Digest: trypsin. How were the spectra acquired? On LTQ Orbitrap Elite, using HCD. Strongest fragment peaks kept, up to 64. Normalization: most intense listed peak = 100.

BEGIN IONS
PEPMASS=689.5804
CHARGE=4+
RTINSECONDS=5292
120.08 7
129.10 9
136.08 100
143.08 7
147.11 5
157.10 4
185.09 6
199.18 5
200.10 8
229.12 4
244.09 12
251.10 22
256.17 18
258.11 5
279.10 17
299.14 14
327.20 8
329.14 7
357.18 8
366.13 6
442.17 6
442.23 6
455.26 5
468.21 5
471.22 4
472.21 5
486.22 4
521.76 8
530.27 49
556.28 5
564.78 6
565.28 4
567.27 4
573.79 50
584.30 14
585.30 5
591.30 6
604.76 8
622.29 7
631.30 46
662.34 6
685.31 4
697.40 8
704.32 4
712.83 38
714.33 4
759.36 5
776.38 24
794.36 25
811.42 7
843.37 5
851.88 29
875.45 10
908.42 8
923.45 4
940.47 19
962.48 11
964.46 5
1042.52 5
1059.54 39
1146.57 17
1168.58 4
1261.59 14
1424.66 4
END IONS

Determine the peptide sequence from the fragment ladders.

The precursor at m/z 689.5804, charge 4+, has a neutral mass of 2754.292 Da.

y series, reading in from the C-terminus, initial value water plus a proton (19.018):
y1 147.11: +128.09 = K
y ion 591.30: +444.19 = an unresolved gap
y ion 662.34: +71.04 = A
y ion 776.38: +114.04 = N
y ion 875.45: +99.07 = V
y ion 962.48: +87.03 = S
y ion 1059.54: +97.06 = P
y ion 1146.57: +87.03 = S
y ion 1261.59: +115.02 = D
y ion 1424.66: +163.07 = Y
What is left from the last y ion to MH+: 1330.64 = an unresolved gap

The b ladder begins at 1.007 (a proton) and is read from the N-terminus:
b2 143.08: +142.07 = tentatively A + A
b3 256.17: +113.09 = L/I
b4 327.20: +71.03 = A
b5 455.26: +128.06 = Q
b6 584.30: +129.04 = E
b ion 940.47: +356.17 = an unresolved gap
b ion 1168.58: +228.11 = a gap consistent with D + L/I, or E + V, or M + P

Joining the ladders at b 1168.58 and y 1424.66: 163.07 = Y

Putting the steps together: {142.07}LAQE{356.17}{228.11}YYDSPSVNA{444.19}K. This is not a full sequence. Mass does not tell L from I, so L stands for either.

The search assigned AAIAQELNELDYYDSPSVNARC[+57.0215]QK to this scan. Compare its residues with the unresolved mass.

142.07: AA, 142.074 by calculation
356.17: LNE, 356.170 by calculation
228.11: LD, 228.111 by calculation
444.19: RC[+57.0215]Q, 444.190 by calculation
Total: 2754.292 Da calculated, 2754.292 Da from the precursor.

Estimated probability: 99%
Fragment assignments: y1-H2O (129.10), imm(Y) (136.08), b2 (143.08), y1 (147.11), internal SP-CO (157.10), internal SP (185.09), internal AQ (200.10), internal LD (229.12), internal NE (244.09), internal DY-CO (251.10), b3 (256.17), internal QE (258.11), internal DY (279.10), b4 (327.20), internal AQE (329.14), internal ELN (357.18), internal YDS (366.13), internal IAQE (442.23), b5 (455.26), internal NELD (472.21), internal ELNE (486.22), y9-NH3²⁺ (521.76), y9²⁺ (530.27), y10-H2O²⁺ (564.78), y10-NH3²⁺ (565.28), b6-NH3 (567.27), y10²⁺ (573.79), b6 (584.30), y4 (591.30), y11-H2O²⁺ (622.29), y11²⁺ (631.30), y5 (662.34), y12-NH3²⁺ (704.32), y12²⁺ (712.83), y6-NH3 (759.36), y6 (776.38), y13²⁺ (794.36), y14²⁺ (851.88), y7 (875.45), y15²⁺ (908.42), b9-NH3 (923.45), b9 (940.47), y8 (962.48), y9-NH3 (1042.52), y9 (1059.54), y10 (1146.57), b11 (1168.58), y11 (1261.59), y12 (1424.66)